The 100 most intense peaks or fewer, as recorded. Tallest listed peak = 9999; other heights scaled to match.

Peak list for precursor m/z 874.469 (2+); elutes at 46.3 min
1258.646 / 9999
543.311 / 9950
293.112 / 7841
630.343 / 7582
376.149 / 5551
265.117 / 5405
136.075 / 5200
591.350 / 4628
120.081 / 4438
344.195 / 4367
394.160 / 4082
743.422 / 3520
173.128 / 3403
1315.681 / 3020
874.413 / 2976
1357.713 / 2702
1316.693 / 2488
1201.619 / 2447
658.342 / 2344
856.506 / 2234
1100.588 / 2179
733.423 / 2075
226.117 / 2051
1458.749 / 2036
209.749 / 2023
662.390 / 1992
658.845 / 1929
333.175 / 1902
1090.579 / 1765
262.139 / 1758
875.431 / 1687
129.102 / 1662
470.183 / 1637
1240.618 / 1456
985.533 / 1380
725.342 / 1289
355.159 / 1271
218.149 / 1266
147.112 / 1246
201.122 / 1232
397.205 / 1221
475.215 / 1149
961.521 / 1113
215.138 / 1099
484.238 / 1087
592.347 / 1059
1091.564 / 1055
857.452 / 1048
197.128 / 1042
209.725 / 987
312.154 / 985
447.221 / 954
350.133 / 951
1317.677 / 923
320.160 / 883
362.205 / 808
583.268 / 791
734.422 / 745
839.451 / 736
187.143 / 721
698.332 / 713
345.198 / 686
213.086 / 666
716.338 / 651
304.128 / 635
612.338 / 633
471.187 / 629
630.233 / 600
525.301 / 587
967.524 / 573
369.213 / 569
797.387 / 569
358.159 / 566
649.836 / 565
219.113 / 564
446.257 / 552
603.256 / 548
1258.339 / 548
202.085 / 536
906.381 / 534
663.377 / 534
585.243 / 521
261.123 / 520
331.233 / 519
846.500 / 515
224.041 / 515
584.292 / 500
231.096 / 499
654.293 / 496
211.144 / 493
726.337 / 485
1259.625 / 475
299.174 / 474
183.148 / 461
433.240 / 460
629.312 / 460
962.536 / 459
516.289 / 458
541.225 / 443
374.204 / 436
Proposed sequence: LTFAPQEDIAAPYIAK, confident, 99%
Chemical formula: C82H126N18O24
Fragment assignments:
120.081  imm F
129.102  y_1-H2O
136.075  imm Y
147.112  y_1
187.143  a_2
197.128  b_2-H2O
201.122  y_2-NH3
215.138  b_2
218.149  y_2
320.160  TFA internal
331.233  y_3
344.195  b_3-H2O
345.198  b_3-H2O isotope
355.159  PQE internal
358.159  EDI internal
362.205  b_3
374.204  PYI internal
433.240  b_4
470.183  PQED internal
471.187  PQED internal isotope
583.268  PQEDI internal
591.350  y_5
592.347  y_5 isotope
649.836  y_12-NH3²⁺
658.342  y_12²⁺
658.845  y_12²⁺ isotope
662.390  y_6
733.423  y_7
734.422  y_7 isotope
846.500  y_8
961.521  y_9
1090.579  y_10
1201.619  y_11-NH3
1315.681  y_12
1316.693  y_12 isotope

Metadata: The peptides result from digestion with trypsin. Mass spectrometer used: Q Exactive HF.